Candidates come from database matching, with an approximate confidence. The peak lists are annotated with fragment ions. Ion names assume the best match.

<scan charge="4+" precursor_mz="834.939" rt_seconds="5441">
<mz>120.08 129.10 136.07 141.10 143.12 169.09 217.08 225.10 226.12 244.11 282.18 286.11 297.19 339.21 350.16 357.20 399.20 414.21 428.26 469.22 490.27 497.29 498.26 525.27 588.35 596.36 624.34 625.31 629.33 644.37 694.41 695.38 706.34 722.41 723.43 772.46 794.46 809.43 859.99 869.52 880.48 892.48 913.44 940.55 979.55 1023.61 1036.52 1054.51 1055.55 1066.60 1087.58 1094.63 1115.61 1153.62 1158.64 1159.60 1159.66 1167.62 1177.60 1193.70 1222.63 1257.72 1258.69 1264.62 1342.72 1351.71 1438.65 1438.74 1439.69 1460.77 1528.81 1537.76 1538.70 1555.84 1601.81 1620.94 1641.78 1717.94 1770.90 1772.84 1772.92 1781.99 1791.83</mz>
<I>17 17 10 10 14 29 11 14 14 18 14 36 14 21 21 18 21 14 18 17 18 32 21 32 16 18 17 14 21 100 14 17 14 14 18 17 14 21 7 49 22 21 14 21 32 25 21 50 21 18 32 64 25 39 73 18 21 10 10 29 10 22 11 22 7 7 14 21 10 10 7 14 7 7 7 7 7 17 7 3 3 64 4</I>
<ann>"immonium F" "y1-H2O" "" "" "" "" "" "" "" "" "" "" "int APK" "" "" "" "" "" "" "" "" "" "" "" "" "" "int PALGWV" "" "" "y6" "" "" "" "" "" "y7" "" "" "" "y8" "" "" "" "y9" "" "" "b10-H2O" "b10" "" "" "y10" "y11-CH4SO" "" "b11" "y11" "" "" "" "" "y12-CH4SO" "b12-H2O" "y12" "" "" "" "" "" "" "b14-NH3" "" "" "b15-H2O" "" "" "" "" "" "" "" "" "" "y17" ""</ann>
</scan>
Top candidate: SSPLFNHLSAVSESVPALGWVAM(+15.99)APKPGPFVK, strong
Formula: C155H238N38O42S
Calculated mass: 3335.7377 Da
Explained intensity: 41%
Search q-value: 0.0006
Neutral mass: 3335.727 Da

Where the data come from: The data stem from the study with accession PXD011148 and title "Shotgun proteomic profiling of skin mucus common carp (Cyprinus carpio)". Taxonomy: Cyprinus carpio. Proteolysis: trypsin. Data were collected on TripleTOF 5600.